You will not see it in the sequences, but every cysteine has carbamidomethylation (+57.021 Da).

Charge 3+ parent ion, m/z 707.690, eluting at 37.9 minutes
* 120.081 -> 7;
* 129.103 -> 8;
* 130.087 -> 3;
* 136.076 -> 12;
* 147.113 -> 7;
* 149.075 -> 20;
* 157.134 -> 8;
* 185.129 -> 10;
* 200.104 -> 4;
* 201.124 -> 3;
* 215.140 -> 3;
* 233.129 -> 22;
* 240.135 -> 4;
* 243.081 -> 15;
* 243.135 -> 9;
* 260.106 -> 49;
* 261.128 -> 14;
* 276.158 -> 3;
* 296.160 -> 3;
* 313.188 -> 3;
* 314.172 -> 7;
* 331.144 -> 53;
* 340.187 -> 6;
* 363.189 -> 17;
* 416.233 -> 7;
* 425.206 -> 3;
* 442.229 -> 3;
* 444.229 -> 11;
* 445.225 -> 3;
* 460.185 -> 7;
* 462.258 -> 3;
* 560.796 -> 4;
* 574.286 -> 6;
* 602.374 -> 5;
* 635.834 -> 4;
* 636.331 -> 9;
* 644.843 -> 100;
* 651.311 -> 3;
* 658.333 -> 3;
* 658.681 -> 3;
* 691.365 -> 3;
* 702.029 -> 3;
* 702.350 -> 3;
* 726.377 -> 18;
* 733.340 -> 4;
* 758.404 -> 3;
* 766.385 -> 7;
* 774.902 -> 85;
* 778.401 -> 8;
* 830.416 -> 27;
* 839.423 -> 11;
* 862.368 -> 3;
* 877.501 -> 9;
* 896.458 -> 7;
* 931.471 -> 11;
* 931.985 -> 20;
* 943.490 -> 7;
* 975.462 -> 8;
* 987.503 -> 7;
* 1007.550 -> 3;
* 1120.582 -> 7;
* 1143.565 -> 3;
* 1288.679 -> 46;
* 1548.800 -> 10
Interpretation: MQALEPYPANESSKLVSEK
Reliability: confident, 99%
Other candidates: none
Calculated monoisotopic mass: 2120.0460 Da
Intensity explained: 75%
Backbone bonds with an ion: 12 of 18
Species: Homo sapiens
Neutral mass: 2120.048 Da
Residues whose order the peaks leave open: M1-Q2, P8-A9, N10-E11, S12-L15
Identified fragments: [(147.11, "y(1)"), (276.16, "y(2)"), (363.19, "y(3)"), (462.26, "y(4)"), (877.50, "y(8)"), (1120.58, "y(10)"), (560.80, "y(10)++"), (1288.68, "y(12)"), (644.84, "y(12)++"), (726.38, "y(13)++"), (1548.80, "y(14)"), (774.90, "y(14)++"), (839.42, "y(15)++"), (260.11, "b(2)"), (331.14, "b(3)"), (444.23, "b(4)"), (830.42, "b(15)++"), (129.10, "y(1)-H2O"), (130.09, "y(1)-NH3"), (445.23, "y(4)-NH3"), (635.83, "y(12)-H2O++"), (636.33, "y(12)-NH3++"), (766.39, "y(14)-NH3++"), (243.08, "b(2)-NH3"), (416.23, "a(4)"), (157.13, "int(AL-CO)"), (185.13, "int(AL)"), (200.10, "int(QA)"), (215.14, "int(LE-CO)"), (243.14, "int(LE)"), (296.16, "int(ALE-H2O)"), (313.19, "int(QAL)"), (314.17, "int(ALE)"), (340.19, "int(LEP)"), (442.23, "int(QALE)"), (136.08, "imm(Y)")]

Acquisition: The sample under study is from Homo sapiens. Proteins were digested with trypsin. The data were collected using HCD fragmentation.